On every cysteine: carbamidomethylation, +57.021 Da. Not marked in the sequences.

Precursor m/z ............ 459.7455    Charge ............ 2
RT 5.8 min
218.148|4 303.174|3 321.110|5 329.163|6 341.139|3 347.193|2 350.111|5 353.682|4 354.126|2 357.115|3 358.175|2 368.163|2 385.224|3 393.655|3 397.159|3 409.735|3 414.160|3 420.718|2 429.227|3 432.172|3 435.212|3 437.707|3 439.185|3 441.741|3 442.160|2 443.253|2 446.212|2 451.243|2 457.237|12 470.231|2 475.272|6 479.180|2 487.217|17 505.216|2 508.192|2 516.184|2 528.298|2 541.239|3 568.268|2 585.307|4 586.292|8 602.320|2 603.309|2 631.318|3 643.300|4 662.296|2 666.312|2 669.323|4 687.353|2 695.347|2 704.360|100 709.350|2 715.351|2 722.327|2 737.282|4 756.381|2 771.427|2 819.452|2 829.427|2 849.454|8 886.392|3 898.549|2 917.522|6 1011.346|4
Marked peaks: y2 +AK (218.15), y3 +E (347.19), y5 +QQ (603.31), y6 +T (704.36), y4-18 (457.24), y5-18 (585.31), y5-17 (586.29), p-17^2 (451.24), int(TQQ) (358.18), int(TQQE) (487.22)
Candidate peptides:
  TITQQEAK - fairly confident, 85%
Error: -5.8 ppm
Intensity explained: 50%
Backbone bonds with an ion: 4 of 7
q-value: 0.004
Protein match: Magnesium chelatase subunit I (SAMN05444388_10792, A0A1M5QNE8)
Protein positions: 261-268
Species: Flavobacterium johnsoniae

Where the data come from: Source species: Flavobacterium johnsoniae. The proteins had been digested by trypsin. These spectra were measured on timsTOF Pro.